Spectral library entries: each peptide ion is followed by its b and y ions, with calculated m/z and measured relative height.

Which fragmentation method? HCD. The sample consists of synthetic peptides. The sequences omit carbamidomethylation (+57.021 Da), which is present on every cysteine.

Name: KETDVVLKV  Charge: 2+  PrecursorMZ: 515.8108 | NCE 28
118.086 5 (y1+)
246.181 55 (y2+)
258.145 6 (b2+)
336.682 2 (b6++)
359.193 3 (b3+)
359.265 18 (y3+)
457.271 3 (b8++)
458.334 6 (y4+)
474.219 12 (b4+)
557.402 8 (y5+)
573.288 17 (b5+)
672.356 46 (b6+)
773.477 27 (y7+)
785.440 100 (b7+)
902.519 32 (y8+)
913.535 7 (b8+)

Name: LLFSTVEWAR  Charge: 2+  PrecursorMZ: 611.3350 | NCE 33
175.119 6 (y1+)
227.175 40 (b2+)
246.156 3 (y2+)
330.677 1 (y5++)
374.244 2 (b3+)
381.201 1 (y6++)
424.717 1 (y7++)
432.235 14 (y3+)
461.276 1 (b4+)
498.251 1 (y8++)
561.278 21 (y4+)
660.346 19 (y5+)
761.394 26 (y6+)
848.426 60 (y7+)
995.495 100 (y8+)
1108.579 8 (y9+)

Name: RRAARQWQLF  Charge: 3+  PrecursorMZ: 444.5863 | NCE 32
157.108 7 (b2++)
166.086 100 (y1+)
228.146 2 (b4++)
279.170 10 (y2+)
306.196 7 (b5++)
370.225 14 (b6++)
439.238 28 (y6++)
463.265 51 (b7++)
510.275 10 (y8++)
527.294 95 (b8++)
583.836 16 (b9++)
1019.542 3 (y8+)

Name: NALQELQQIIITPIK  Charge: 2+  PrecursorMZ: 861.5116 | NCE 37
147.113 25 (y1+)
186.087 74 (b2+)
260.197 13 (y2+)
299.171 73 (b3+)
357.250 100 (y3+)
427.230 8 (b4+)
458.297 71 (y4+)
556.273 14 (b5+)
571.381 21 (y5+)
669.357 4 (b6+)
684.465 24 (y6+)
797.415 2 (b7+)
797.549 11 (y7+)
925.608 9 (y8+)
1038.558 2 (b9+)
1053.667 12 (y9+)
1166.751 11 (y10+)
1295.793 9 (y11+)
1423.852 5 (y12+)
1536.936 1 (y13+)